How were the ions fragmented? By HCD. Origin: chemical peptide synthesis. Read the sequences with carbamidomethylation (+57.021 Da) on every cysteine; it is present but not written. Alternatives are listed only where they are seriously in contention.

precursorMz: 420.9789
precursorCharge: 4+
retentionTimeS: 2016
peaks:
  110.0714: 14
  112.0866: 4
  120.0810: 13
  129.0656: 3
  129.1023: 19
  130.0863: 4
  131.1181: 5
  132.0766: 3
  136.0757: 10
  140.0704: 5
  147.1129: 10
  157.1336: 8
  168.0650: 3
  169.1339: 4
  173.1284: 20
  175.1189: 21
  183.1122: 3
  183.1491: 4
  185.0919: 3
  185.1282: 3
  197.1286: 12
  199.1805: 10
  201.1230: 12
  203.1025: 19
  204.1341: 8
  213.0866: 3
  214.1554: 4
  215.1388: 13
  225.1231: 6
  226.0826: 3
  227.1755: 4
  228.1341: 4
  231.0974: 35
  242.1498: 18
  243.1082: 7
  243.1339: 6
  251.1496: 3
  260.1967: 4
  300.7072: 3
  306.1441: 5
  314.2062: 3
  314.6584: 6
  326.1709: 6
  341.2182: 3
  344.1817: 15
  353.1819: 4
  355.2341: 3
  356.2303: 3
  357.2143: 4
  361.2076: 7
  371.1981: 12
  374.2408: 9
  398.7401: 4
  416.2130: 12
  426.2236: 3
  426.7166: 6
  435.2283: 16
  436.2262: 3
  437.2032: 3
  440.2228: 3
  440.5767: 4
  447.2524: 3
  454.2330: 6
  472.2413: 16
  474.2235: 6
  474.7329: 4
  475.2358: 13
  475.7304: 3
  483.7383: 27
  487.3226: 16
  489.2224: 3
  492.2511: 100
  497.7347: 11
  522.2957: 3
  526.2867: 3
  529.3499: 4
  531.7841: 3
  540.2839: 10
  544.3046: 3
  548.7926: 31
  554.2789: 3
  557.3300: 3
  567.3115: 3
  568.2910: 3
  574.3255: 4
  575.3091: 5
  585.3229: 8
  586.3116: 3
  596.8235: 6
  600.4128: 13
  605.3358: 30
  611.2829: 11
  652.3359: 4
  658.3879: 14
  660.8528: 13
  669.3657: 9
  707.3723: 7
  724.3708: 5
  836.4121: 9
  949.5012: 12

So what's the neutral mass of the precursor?
With 1.00728 as the proton mass, (m/z − 1.00728) × 4 = 1679.886 Da.

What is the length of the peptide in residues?
Number of residues: 13.

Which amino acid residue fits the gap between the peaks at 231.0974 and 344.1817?
Peak-to-peak difference 113.0843; matches leucine or isoleucine (L/I), residue mass 113.0841.

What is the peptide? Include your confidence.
{"TELQLLNQLHCRR": "near certain, 99%"}

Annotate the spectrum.
175.1189 = y1 | 314.6584 = y4²⁺ | 371.1981 = y5²⁺ | 435.2283 = y6²⁺ | 492.2511 = y7²⁺ | 548.7926 = y8²⁺ | 605.3358 = y9²⁺ | 669.3657 = y10²⁺ | 231.0974 = b2 | 344.1817 = b3 | 472.2413 = b4 | 585.3229 = b5 | 474.2235 = y3-NH3 | 611.2829 = y4-NH3 | 306.1441 = y4-NH3²⁺ | 724.3708 = y5-NH3 | 426.7166 = y6-NH3²⁺ | 483.7383 = y7-NH3²⁺ | 540.2839 = y8-NH3²⁺ | 596.8235 = y9-NH3²⁺ | 660.8528 = y10-NH3²⁺ | 213.0866 = b2-H2O | 326.1709 = b3-H2O | 454.2330 = b4-H2O | 567.3115 = b5-H2O | 203.1025 = a2 | 557.3300 = a5 | 199.1805 = internal-LL-CO | 214.1554 = internal-LQ-CO | 215.1388 = internal-EL-CO | 225.1231 = internal-EL-H2O | 227.1755 = internal-LL | 228.1341 = internal-LN | 242.1498 = internal-LQ | 243.1082 = internal-NQ | 243.1339 = internal-EL | 251.1496 = internal-LH | 341.2182 = internal-LLN | 355.2341 = internal-LQL | 110.0714 = immonium H | 112.0866 = immonium R-NH3